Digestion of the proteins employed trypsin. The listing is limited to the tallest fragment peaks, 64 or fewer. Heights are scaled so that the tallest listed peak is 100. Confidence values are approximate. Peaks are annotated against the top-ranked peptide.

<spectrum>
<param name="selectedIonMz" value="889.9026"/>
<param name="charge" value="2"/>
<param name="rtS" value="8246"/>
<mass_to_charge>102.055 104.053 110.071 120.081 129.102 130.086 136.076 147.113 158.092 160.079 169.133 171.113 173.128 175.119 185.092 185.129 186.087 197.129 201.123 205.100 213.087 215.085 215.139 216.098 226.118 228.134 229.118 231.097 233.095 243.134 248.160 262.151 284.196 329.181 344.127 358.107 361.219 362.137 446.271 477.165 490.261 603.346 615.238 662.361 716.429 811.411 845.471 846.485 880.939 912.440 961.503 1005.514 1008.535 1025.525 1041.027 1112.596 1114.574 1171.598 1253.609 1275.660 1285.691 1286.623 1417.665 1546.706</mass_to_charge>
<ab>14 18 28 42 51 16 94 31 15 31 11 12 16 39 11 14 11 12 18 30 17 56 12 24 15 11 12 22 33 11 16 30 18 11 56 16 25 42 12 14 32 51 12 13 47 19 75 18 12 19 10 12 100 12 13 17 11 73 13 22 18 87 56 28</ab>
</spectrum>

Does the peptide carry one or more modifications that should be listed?
No, nothing to report.

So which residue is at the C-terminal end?
It is arginine (R).

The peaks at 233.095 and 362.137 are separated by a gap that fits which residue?
The distance between the peaks is 129.042, which fits the residue mass of glutamate (E), 129.043.

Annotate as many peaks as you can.
y1 (175.12), y2 (262.15), y3 (361.22), y4 (490.26), y5 (603.35), y6 (716.43), y7 (845.47), y8 (1008.54), y9 (1171.60), y10 (1286.62), y11 (1417.67), y12 (1546.71), b2 (233.10), b3 (362.14), y1-NH3 (158.09), b2-H2O (215.09), b3-H2O (344.13), a2 (205.10), internal EV-CO (201.12), internal TE-H2O (213.09), internal EI-CO (215.14), internal EV (229.12), internal TE (231.10), internal EI (243.13), internal TEMD (477.17), imm. E (102.06), imm. M (104.05), imm. Y (136.08)

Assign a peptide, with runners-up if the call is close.
MTEMDYYEILEVSR - near certain